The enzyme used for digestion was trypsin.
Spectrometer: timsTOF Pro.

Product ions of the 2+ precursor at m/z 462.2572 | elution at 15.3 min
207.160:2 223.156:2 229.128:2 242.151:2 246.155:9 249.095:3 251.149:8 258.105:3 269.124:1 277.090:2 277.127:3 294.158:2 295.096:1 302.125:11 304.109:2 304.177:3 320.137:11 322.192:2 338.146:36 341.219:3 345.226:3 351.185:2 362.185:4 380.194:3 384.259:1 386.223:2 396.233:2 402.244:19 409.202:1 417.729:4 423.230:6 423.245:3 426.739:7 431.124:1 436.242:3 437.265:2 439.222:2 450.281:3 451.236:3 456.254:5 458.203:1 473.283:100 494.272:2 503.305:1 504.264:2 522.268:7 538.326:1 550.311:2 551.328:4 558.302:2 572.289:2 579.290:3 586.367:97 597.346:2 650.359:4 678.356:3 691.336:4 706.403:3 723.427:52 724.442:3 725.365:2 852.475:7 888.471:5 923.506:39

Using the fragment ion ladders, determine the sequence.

With a charge of 2+, the precursor at m/z 462.2572 amounts to 922.500 Da as a neutral molecule.

y ladder (C-terminus first), start = water + proton (19.018):
y2 246.155: +227.137 = a mass that would fit A + R, or L/I + N, or Q + V
y3 345.226: +99.071 = V
y4 402.244: +57.018 = G
y5 473.283: +71.039 = A
y6 586.367: +113.084 = L/I
y7 723.427: +137.060 = H
y8 852.475: +129.048 = E
From the end of the y ladder to the whole peptide (MH+): 71.03 = A

b ions: N-terminus first, starting mass one proton (1.007):
b? 338.146: +337.139 = a gap (residues unknown)
b? 451.236: +113.090 = L/I
b? 522.268: +71.032 = A
b? 579.290: +57.022 = G
b? 678.356: +99.066 = V
Subtract the last b ion from the whole peptide (MH+, less water): 227.14 = a mass that would fit A + R, or L/I + N, or Q + V

From these steps alone: AEHLAGV<227.137>. Leu and Ile weigh the same, so both are written L.

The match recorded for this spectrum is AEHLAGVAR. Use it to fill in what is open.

AR weighs 227.138, for the gap of 227.137.
The peptide's calculated mass is 922.498 Da.

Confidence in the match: 0.99
Assigned peaks:
y2 246.155
y3 345.226
y4 402.244
y5 473.283
y6 586.367
y7 723.427
y8 852.475
y8^2 426.739
b3 338.146
b4 451.236
b5 522.268
b6 579.290
b7 678.356
y2-NH3 229.128
y5-NH3 456.254
y7-NH3 706.403
y8-H2O^2 417.729
b3-H2O 320.137
a5 494.272
a7 650.359
prec 923.506
internal-HL-CO 223.156
internal-LAG 242.151
internal-HL 251.149
internal-LAGV 341.219
internal-EHL-H2O 362.185
internal-EHL 380.194